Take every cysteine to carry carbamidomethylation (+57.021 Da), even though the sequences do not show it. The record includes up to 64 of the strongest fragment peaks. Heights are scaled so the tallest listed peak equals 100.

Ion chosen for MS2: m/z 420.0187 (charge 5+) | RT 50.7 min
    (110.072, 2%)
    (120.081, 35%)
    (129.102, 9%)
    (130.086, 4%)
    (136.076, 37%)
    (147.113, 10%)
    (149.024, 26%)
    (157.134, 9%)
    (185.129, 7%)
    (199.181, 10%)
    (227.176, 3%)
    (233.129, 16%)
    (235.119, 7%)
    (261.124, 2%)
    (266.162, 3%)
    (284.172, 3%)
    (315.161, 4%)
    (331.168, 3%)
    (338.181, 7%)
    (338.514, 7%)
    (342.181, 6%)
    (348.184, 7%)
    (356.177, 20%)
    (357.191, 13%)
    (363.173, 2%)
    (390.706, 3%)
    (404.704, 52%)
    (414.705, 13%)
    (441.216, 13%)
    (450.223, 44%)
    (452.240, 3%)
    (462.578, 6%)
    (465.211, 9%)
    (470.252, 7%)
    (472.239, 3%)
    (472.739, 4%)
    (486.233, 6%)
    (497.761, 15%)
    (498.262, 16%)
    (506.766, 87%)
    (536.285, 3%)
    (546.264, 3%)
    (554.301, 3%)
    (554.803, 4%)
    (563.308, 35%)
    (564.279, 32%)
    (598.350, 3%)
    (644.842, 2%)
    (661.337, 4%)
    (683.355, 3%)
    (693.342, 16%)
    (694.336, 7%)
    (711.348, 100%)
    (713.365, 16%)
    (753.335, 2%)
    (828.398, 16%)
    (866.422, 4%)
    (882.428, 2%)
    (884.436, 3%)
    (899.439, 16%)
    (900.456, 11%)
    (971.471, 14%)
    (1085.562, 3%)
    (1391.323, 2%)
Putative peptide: PHTEVFPYILADDKWHK
Reliability: almost certain
Modified residues: none
Chemical formula: C100H142N24O26
Theoretical neutral mass: 2095.0527 Da
Intensity explained: 88%
Measured neutral mass: 2095.057 Da
Order not fixed by the main ion series: P1-H2, T3-E4
Explained peaks:
    (110.072, 2%) imm H
    (120.081, 35%) imm F
    (129.102, 9%) y1-H2O
    (130.086, 4%) y1-NH3
    (136.076, 37%) imm Y
    (147.113, 10%) y1
    (149.024, 26%) unknown
    (157.134, 9%) internal LA-CO
    (185.129, 7%) internal LA
    (199.181, 10%) internal IL-CO
    (227.176, 3%) internal IL
    (233.129, 16%) internal PY-CO
    (235.119, 7%) b2
    (261.124, 2%) internal PY
    (266.162, 3%) y2-H2O
    (284.172, 3%) y2
    (315.161, 4%) unknown
    (331.168, 3%) unknown
    (338.181, 7%) y8+++
    (338.514, 7%) y8+++ M+1
    (342.181, 6%) unknown
    (348.184, 7%) y5-H2O++
    (356.177, 20%) b6++
    (357.191, 13%) y5++
    (363.173, 2%) unknown
    (390.706, 3%) unknown
    (404.704, 52%) b7++
    (414.705, 13%) y6++
    (441.216, 13%) y7-H2O++
    (450.223, 44%) y7++
    (452.240, 3%) y3-H2O
    (462.578, 6%) y11+++
    (465.211, 9%) b4
    (470.252, 7%) y3
    (472.239, 3%) unknown
    (472.739, 4%) unknown
    (486.233, 6%) b8++
    (497.761, 15%) y8-H2O++
    (498.262, 16%) y8-H2O++ M+1
    (506.766, 87%) y8++
    (536.285, 3%) a5
    (546.264, 3%) b5-H2O
    (554.301, 3%) y9-H2O++
    (554.803, 4%) y9-H2O++ M+1
    (563.308, 35%) y9++
    (564.279, 32%) b5
    (598.350, 3%) y4
    (644.842, 2%) y10++
    (661.337, 4%) unknown
    (683.355, 3%) a6
    (693.342, 16%) b6-H2O
    (694.336, 7%) unknown
    (711.348, 100%) b6
    (713.365, 16%) unknown
    (753.335, 2%) unknown
    (828.398, 16%) y6
    (866.422, 4%) unknown
    (882.428, 2%) unknown
    (884.436, 3%) unknown
    (899.439, 16%) y7
    (900.456, 11%) unknown
    (971.471, 14%) b8
    (1085.562, 3%) unknown
    (1391.323, 2%) unknown

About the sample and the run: The sample material stems from Homo sapiens. Peptides were generated by digestion with trypsin. Tandem mass spectra were obtained by HCD.